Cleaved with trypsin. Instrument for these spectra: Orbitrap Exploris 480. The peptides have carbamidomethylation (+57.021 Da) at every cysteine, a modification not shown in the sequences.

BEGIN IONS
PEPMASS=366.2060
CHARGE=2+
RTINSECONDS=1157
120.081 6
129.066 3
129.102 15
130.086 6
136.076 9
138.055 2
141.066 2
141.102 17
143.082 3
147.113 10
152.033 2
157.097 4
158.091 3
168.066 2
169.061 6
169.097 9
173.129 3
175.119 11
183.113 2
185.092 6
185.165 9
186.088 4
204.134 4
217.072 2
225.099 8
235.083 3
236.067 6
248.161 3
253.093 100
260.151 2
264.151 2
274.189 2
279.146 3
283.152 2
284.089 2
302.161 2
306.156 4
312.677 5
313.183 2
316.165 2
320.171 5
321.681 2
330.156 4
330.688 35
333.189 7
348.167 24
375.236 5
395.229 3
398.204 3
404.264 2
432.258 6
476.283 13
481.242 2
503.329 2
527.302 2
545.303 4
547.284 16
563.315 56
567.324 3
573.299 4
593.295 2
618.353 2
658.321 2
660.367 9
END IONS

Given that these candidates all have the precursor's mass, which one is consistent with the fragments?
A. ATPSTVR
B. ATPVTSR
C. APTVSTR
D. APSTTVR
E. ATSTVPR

D, that is, APSTTVR. Looking at matched b and y ions, we get 5 for A, 3 for B, 5 for C, 8 for D and 3 for E.

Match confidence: firm
Labelled peaks:
ion	m/z
y1	175.119
y2	274.189
y3	375.236
y4	476.283
y5	563.315
y6	660.367
y6++	330.688
b2	169.097
y1-NH3	158.091
y5-H2O	545.303
y6-H2O++	321.681
a2	141.102